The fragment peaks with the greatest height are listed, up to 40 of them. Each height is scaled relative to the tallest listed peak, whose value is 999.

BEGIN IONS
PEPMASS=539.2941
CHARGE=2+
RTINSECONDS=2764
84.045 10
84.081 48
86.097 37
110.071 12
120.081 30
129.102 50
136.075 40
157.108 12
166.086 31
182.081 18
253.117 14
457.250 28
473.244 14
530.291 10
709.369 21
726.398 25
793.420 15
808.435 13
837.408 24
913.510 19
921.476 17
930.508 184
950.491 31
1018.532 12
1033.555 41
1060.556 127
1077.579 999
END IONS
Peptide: RQSTPRVSF [probable]
Modifications: none
Mass error: +0.9 ppm
Matched intensity: 64%
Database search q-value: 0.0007
From protein: Prickle planar cell polarity protein 3 (PRICKLE3, O43900)
Residues: 468-476
Precursor neutral mass: 1076.574 Da
Assignments: 84.045 -> imm. Q-NH3, 120.081 -> imm. F, 166.086 -> y1, 253.117 -> y2, 473.244 -> b4, 530.291 -> prec-H2O^2, 709.369 -> b6-NH3, 726.398 -> b6, 793.420 -> y7, 808.435 -> b7-NH3, 921.476 -> y8, 1077.579 -> prec

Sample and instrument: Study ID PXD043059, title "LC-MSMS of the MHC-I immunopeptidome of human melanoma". Sample origin: Homo sapiens. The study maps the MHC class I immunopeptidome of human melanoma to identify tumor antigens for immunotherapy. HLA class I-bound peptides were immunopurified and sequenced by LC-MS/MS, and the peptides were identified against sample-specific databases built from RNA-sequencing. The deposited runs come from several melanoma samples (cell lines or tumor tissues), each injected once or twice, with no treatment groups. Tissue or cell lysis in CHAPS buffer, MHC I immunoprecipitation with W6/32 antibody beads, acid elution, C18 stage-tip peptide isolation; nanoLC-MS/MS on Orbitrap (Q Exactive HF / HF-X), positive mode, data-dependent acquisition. The sample: extract: MHC class I immunoprecipitated peptides. No enzymatic digestion preceded the measurement of these peptides.